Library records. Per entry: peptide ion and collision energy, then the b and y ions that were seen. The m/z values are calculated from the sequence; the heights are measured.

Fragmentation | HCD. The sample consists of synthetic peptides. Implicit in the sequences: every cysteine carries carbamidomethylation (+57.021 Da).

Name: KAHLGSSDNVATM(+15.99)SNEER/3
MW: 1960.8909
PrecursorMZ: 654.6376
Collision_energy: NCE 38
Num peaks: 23
175.119 27 y1
200.139 4 b2
304.162 29 y2
337.198 15 b3
391.161 1 y6 2+
398.701 22 b8 2+
433.204 15 y3
450.282 20 b4
455.723 44 b9 2+
505.257 14 b10 2+
507.304 5 b5
540.775 2 b11 2+
547.247 19 y4
594.336 7 b6
634.279 82 y5
681.368 4 b7
781.315 28 y6
796.395 31 b8
882.362 43 y7
910.438 100 b9
953.399 41 y8
1009.506 13 b10
1080.543 8 b11

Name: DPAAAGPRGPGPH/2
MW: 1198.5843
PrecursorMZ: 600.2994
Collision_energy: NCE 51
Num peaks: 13
156.077 65 y1
213.087 100 b2
253.130 40 y2
284.124 91 b3
310.151 20 y3
355.161 15 b4
407.204 41 y4
464.225 40 y5
717.379 10 y7
774.401 20 y8
845.438 20 y9
916.475 16 y10
987.512 10 y11

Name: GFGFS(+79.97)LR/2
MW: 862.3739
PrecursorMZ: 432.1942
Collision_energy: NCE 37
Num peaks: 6
175.119 100 y1
205.097 42 b2
262.119 9 b3
288.203 59 y2
455.201 7 y3
659.291 9 y5

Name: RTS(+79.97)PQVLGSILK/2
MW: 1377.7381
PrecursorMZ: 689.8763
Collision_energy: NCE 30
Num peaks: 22
147.113 38 y1
258.156 20 b2
260.197 45 y2
373.281 5 y3
375.171 4 b6 2+
425.154 22 b3
431.713 10 b7 2+
460.223 6 b8 2+
460.313 3 y4
503.740 7 b9 2+
517.334 17 y5
630.419 19 y6
650.266 7 b5
729.487 6 y7
749.334 27 b6
862.418 15 b7
919.440 8 b8
954.598 100 y9
1006.472 13 b9
1119.556 26 b10
1121.597 6 y10
1232.640 32 b11

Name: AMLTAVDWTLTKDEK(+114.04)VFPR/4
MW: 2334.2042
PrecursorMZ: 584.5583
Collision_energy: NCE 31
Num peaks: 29
175.119 14 y1
203.085 58 b2
254.154 3 y5 3+
272.172 19 y2
316.169 10 b3
417.217 6 b4
419.240 27 y3
445.248 3 y6 2+
483.268 3 y11 3+
488.254 9 b5
518.309 44 y4
566.809 31 y8 2+
617.333 83 y9 2+
640.339 8 y15 3+
673.875 86 y10 2+
674.021 5 y16 3+
702.349 8 b7
724.399 99 y11 2+
755.396 12 y18 3+
760.446 9 y5
817.438 62 y12 2+
874.952 100 y13 2+
889.489 10 y6
924.486 50 y14 2+
960.005 69 y15 2+
1004.516 18 y7
1010.529 31 y16 2+
1132.611 9 y8
1233.659 6 y9

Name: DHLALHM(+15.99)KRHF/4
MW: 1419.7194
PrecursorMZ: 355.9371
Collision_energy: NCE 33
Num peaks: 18
166.086 31 y1
253.093 100 b2
291.150 4 y6 3+
303.145 9 y2
344.182 3 b6 2+
366.177 59 b3
367.692 6 y5 2+
373.534 1 b9 3+
390.218 2 y9 3+
436.221 21 y6 2+
437.214 41 b4
459.246 6 y3
492.763 4 y7 2+
528.282 6 y8 2+
550.298 6 b5
587.341 11 y4
653.354 2 y10 2+
734.377 4 y5